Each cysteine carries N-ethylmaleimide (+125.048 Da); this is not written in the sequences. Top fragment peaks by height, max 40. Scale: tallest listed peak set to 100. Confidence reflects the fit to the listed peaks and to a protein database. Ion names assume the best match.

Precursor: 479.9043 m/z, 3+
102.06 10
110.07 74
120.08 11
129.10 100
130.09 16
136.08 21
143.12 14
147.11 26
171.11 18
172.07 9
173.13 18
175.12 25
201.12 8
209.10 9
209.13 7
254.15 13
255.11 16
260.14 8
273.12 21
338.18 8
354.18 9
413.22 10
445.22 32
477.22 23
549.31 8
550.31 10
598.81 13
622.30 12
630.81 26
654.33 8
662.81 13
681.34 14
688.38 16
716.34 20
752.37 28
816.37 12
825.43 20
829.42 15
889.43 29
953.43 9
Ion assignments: 175.12 y1, 338.18 y2, 816.37 y6, 953.43 y7, 477.22 y7++, 662.81 y11++, 171.11 b2, 681.34 y5-CH4SO, 752.37 y6-CH4SO, 889.43 y7-CH4SO, 445.22 y7-CH4SO++, 630.81 y11-CH4SO++, 143.12 a2, 255.11 int. GNT-H2O, 273.12 int. GNT, 110.07 imm H, 136.08 imm Y
Candidate: LGNTVHAM[Oxidation]IM[Oxidation]YR
Confidence in the match: 99%
Also possible: none found
Mods: oxidation on M8 and oxidation on M10
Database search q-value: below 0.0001
Protein: Carnitine O-palmitoyltransferase 1, muscle isoform (Cpt1b, Q63704)
Position in protein: 274-285
Organism: Rattus norvegicus
Precursor neutral mass: 1436.691 Da
Order not shown by the fragments: N3-V5, A7-M10

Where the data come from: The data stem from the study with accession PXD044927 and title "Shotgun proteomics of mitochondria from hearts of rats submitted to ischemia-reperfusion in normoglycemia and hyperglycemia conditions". The biological source of the sample is Rattus norvegicus. Experimental condition: material: cardiac mitochondria; treatment: ex vivo ischemia-reperfusion; medium: hyperglycemic Krebs-Henseleit buffer. Protease used: trypsin. Spectra from Q Exactive HF.